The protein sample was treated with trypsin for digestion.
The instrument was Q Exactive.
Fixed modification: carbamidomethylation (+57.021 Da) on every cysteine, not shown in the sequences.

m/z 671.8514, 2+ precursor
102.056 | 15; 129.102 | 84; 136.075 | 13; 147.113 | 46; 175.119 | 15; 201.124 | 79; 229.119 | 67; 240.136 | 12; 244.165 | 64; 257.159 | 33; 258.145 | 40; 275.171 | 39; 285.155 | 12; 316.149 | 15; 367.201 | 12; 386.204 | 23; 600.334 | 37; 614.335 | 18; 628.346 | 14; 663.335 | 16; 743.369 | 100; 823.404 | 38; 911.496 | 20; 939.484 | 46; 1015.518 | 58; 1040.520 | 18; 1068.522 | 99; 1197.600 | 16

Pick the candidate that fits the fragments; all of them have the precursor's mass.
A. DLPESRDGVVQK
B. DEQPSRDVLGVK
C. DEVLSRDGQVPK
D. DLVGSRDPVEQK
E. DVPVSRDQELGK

Pick D, DLVGSRDPVEQK. Compare the matched b and y ions: 5 for A, 3 for B, 3 for C, 10 for D and 2 for E.

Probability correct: 0.99
Assignments:
- 147.113: y1 +K
- 275.171: y2 +Q
- 600.334: y5 +PVE
- 1015.518: y9
- 614.335: y11^2 +LV
- 229.119: b2 +DL
- 628.346: b6
- 743.369: b7 +D
- 939.484: b9 +PV
- 1068.522: b10 +E
- 129.102: y1-18
- 257.159: y2-18
- 258.145: y2-17
- 386.204: y3-18
- 367.201: b4-18
- 823.404: b8-17
- 201.124: a2
- 911.496: a9
- 663.335: precursor-17^2
- 102.056: imm. E